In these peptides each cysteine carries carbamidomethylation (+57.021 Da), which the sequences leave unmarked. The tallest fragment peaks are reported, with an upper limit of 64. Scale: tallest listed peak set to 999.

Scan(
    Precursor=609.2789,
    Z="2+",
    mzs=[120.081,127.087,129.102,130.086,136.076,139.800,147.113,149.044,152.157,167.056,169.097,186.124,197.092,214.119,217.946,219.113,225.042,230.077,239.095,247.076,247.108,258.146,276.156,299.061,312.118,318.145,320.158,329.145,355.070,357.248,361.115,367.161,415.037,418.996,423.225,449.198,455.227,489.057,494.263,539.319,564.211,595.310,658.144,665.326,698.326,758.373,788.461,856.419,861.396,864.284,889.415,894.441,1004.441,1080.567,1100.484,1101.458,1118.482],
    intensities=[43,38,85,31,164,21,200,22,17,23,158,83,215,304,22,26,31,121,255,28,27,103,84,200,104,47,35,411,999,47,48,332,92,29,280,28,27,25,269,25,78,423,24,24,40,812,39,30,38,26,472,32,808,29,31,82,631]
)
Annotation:
- y1 +K, 147.113
- y2 +E, 276.156
- y3 +F, 423.225
- y4 +A, 494.263
- y5 +T, 595.310
- y6 +Y, 758.373
- y7 +M, 889.415
- y8 +D, 1004.441
- y9 +N, 1118.482
- b2 +VN, 214.119
- b3 +D, 329.145
- y1-H2O, 129.102
- y1-NH3, 130.086
- y2-H2O, 258.146
- y9-H2O, 1100.484
- y9-NH3, 1101.458
- b2-NH3, 197.092
- b3-NH3, 312.118
- a2, 186.124
- internal AF, 219.113
- internal ND, 230.077
- internal DM, 247.076
- internal TAF, 320.158
- internal NDM, 361.115
- imm(F), 120.081
- imm(Y), 136.076
Putative IDs:
  VNDMYTAFEK, 0.99
Elemental formula: C54H80N12O18S | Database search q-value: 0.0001 | Protein: Uncharacterized protein C05D11.1-like (LOC113501061, A0A7E5WAX2) | Measured neutral mass: 1216.543 Da | Stretches of unproven order: none

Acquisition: Species in the dataset: Spodoptera frugiperda and Trichoplusia ni. Sample details: strain: High Five; material: cells; extract: tryptic peptides, high pH reversed-phase prefractionated; method: MaxQuant Andromeda peak list, HCD FTMS. Proteolytic enzyme: trypsin. Where isotope peaks gave a fragment's charge, it was converted to its singly charged m/z.